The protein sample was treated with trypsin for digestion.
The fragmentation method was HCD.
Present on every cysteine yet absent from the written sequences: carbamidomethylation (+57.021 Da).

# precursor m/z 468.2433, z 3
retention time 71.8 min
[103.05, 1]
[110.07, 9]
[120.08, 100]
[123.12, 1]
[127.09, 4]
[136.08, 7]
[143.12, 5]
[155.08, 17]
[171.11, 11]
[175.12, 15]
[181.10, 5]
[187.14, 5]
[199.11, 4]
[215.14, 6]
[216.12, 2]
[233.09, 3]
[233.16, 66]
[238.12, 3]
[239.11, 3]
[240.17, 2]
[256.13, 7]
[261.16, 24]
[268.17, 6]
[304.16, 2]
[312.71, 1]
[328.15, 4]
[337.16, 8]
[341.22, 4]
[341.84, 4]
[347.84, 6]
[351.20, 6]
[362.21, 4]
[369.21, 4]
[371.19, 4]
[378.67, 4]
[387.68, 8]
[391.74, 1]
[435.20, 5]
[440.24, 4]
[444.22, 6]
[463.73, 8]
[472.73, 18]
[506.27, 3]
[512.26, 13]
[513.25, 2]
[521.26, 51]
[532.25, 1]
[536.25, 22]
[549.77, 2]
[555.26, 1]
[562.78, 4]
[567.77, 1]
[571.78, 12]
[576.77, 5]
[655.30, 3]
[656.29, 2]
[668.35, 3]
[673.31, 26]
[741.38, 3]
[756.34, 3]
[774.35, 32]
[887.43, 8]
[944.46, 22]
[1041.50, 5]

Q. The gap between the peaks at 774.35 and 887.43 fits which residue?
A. Peak-to-peak difference 113.08; matches leucine or isoleucine (L/I), residue mass 113.08.

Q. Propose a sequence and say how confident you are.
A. FLTPGLTHTMER, very strong, 99%

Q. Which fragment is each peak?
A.
Imm-H 110.07
Imm-F 120.08
internal PG-CO 127.09
internal GL-CO 143.12
internal PG 155.08
internal GL 171.11
y_1 175.12
internal TP-H2O 181.10
internal LT-CO 187.14
internal TP 199.11
internal LT 215.14
a_2 233.16
internal TPG-H2O 238.12
internal TH 239.11
internal TPG 256.13
b_2 261.16
internal PGL 268.17
y_2 304.16
y_5-H2O 2+ 328.15
y_5 2+ 337.16
y_9 3+ 347.84
b_3 362.21
internal LTPG 369.21
y_6-H2O 2+ 378.67
y_6 2+ 387.68
y_3 435.20
y_7 2+ 444.22
y_8-H2O 2+ 463.73
y_8 2+ 472.73
internal PGLTH 506.27
y_9-H2O 2+ 512.26
y_9 2+ 521.26
y_4 536.25
y_10-H2O 2+ 562.78
y_10 2+ 571.78
y_5-H2O 655.30
y_5-NH3 656.29
y_5 673.31
y_6-H2O 756.34
y_6 774.35
y_7 887.43
y_8 944.46
y_9 1041.50